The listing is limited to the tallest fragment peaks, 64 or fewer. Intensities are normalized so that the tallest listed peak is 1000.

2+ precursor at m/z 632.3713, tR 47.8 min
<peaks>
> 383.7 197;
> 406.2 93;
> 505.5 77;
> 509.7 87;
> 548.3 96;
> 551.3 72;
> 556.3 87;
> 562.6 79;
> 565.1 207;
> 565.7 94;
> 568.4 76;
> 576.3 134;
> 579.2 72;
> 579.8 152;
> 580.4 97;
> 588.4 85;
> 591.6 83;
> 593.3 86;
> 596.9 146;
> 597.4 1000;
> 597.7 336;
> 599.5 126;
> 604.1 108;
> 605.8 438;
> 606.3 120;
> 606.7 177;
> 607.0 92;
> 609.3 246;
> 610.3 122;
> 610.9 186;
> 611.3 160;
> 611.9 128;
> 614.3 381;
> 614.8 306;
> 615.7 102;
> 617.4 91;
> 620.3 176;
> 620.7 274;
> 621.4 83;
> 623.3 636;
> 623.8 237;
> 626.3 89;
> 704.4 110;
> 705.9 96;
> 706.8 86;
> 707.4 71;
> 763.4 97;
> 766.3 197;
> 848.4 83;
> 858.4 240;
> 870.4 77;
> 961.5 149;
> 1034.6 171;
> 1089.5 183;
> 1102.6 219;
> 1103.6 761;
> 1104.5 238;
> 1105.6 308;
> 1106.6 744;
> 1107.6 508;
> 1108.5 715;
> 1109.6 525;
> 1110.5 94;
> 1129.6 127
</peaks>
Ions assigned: y9 858.4, b1 +[TMTpro]-T 406.2, b3 +GI 576.3, b4 +Q 704.4, b6 +GS 848.4, b7 +I 961.5, b9 +GA 1089.5, a3 548.3, precursor-H2O++ 623.3
Possible sequences:
#1 [TMTpro]-TGIQGSIGAR	good, 90%
Molecular formula: C47[13C]7H95N15[15N]2O17
Monoisotopic mass: 1262.7267 Da
Cleavages seen: 6 of 9
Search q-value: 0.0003
Protein: Putative permease binding-protein component (KY5_3075, A0A291Q9E2)
Protein positions: 81-90

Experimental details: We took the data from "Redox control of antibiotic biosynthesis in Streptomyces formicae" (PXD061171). The sample comes from Streptomyces formicae. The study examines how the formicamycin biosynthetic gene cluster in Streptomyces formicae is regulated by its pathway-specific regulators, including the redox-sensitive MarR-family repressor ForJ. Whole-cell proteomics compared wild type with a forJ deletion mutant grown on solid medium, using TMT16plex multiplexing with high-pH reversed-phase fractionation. The proteins underwent trypsin digestion. Peptides were fragmented with CID and the spectra were recorded on Orbitrap Eclipse. Fragment tolerance: 0.5 m/z.